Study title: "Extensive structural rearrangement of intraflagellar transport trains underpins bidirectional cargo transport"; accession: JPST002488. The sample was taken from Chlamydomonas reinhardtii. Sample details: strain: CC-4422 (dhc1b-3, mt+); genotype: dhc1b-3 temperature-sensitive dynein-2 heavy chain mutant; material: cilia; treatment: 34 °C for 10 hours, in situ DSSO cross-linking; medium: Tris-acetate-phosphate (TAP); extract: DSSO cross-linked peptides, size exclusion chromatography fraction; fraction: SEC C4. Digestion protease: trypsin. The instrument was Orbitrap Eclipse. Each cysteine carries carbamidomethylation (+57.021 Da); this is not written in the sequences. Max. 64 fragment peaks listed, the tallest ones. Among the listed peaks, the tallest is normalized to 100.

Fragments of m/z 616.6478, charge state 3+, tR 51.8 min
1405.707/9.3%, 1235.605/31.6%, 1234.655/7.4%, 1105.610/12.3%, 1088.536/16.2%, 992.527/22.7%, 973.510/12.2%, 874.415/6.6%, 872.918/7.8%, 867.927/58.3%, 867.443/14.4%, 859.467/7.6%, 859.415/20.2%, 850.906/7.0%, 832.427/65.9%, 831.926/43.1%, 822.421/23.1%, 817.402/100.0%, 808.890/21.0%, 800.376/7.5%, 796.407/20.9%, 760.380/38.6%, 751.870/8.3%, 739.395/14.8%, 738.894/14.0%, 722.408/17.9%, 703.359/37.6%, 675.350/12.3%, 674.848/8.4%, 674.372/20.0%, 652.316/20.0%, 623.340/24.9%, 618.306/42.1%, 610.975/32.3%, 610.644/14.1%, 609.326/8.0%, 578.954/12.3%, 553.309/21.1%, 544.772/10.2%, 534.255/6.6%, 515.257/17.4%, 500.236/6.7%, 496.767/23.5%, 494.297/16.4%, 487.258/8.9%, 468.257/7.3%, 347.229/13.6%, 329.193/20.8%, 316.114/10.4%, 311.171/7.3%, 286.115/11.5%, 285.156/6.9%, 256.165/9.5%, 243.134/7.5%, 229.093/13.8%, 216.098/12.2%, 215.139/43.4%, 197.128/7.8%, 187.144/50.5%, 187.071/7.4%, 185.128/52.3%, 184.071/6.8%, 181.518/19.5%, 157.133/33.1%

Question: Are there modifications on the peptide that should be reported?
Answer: Modifications to report: none.

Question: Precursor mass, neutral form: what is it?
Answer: 1846.922 Da, found by subtracting 1.00728 from the m/z and multiplying the difference by 3.

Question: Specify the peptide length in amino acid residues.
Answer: Residues: 16.

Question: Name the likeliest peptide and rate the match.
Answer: ITNNGLFDNHVEFSLK [confident]

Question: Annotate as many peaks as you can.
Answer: 347.229 -> y(3), 494.297 -> y(4), 623.340 -> y(5), 722.408 -> y(6), 859.467 -> y(7), 973.510 -> y(8), 487.258 -> y(8)(2+), 1088.536 -> y(9), 544.772 -> y(9)(2+), 1235.605 -> y(10), 618.306 -> y(10)(2+), 674.848 -> y(11)(2+), 1405.707 -> y(12), 703.359 -> y(12)(2+), 760.380 -> y(13)(2+), 817.402 -> y(14)(2+), 867.927 -> y(15)(2+), 578.954 -> y(15)(3+), 215.139 -> b(2), 751.870 -> y(13)-17(2+), 808.890 -> y(14)-17(2+), 859.415 -> y(15)-17(2+), 197.128 -> b(2)-18, 311.171 -> b(3)-18, 187.144 -> a(2), 610.644 -> prec-18(3+), 610.975 -> prec-17(3+), 216.098 -> internal TN, 229.093 -> internal NN, 285.156 -> internal NGL, 286.115 -> internal NNG, 675.350 -> y(11)(2+) 13C
Further peaks fit a co-eluting peptide: LAADEIEIGLGIHGEPGR [z=3] - 185.128 -> b(2), 256.165 -> b(3), 329.193 -> y(3), 500.236 -> b(5), 515.257 -> y(5), 652.316 -> y(6), 822.421 -> y(8), 992.527 -> y(10), 1105.610 -> y(11), 1234.655 -> y(12)